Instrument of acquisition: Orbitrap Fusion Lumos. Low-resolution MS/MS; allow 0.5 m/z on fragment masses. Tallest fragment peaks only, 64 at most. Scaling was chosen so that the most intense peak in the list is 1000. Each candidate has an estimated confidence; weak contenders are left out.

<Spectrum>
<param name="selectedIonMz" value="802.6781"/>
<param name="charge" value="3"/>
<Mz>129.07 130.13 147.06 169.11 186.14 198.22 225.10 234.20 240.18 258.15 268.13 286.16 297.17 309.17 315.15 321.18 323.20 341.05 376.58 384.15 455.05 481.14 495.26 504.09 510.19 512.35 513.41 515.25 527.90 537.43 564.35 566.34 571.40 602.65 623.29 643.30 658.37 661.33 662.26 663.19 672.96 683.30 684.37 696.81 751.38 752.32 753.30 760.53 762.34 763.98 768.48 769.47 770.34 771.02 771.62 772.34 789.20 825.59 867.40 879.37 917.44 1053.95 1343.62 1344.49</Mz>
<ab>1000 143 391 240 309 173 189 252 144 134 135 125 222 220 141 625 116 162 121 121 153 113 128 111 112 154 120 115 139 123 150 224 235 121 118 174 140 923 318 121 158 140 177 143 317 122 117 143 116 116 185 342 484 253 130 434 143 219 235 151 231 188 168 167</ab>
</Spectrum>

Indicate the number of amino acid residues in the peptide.
Length: 21 residues.

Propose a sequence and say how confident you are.
GKES(+79.97)QEQPVSDSHQQPNESSK 0.95

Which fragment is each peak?
129.07 y1-H2O | 661.33 y6 | 321.18 y3 | 772.34 y7-NH3 | 147.06 y1 | 662.26 y6 M+1 | 751.38 y20-H3PO4³⁺ | 186.14 b2 | 234.20 y2 | 169.11 b2-NH3 | 571.40 y10²⁺ | 867.40 b7 | 917.44 y8 | 297.17 b3-H2O | 643.30 y6-H2O | 1343.62 y12 | 1344.49 y12 M+1 | 512.35 b5-H3PO4 | 564.35 y5 | 760.53 b14-H3PO4²⁺ | 315.15 b3 | 527.90 y9²⁺ | 384.15 b4-H3PO4

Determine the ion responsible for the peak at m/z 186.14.
The peak at m/z 186.14 comes from b2, that is, the first 2 residues (GK), charge 1+.

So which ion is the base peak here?
m/z 129.07 represents y1-H2O, namely the last residue (K), charge 1+ after loss of water.